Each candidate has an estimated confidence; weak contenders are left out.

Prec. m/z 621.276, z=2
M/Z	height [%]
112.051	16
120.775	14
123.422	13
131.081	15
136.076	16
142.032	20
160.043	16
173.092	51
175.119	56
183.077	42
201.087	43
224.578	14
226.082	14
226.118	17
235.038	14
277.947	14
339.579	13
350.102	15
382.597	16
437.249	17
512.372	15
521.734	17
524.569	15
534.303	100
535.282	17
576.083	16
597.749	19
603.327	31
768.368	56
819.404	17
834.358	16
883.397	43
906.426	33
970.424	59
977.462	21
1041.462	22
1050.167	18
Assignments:
136.08 → imm(Y)
173.09 → a2
175.12 → y1
183.08 → b2-H2O
201.09 → b2
350.10 → internal-SDM[Oxidation]
437.25 → y3
534.30 → y4
603.33 → y5-H2O
768.37 → y6
883.40 → y7
906.43 → y8-CH4SO
970.42 → y8
977.46 → y9-CH4SO
1041.46 → y9
Assignment: EAASDM[Oxidation]SPYVR
Confidence in the match: 99%
Modifications: oxidation on M6
Share of listed intensity explained: 64%
Bond coverage: 7 of 10
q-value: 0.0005
Order not fixed by the main ion series: E1-A2, M6-S7, Y9-V10

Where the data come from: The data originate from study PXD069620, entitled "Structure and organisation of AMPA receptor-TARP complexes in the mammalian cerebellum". organism=Sus scrofa domesticus. The sample: material: cerebellar synaptosome AMPA receptor complexes; treatment: GluA4 nanobody (Nb74) pull-down. Digestion enzyme: trypsin. Spectra from Q Exactive Plus, fragmentation method HCD.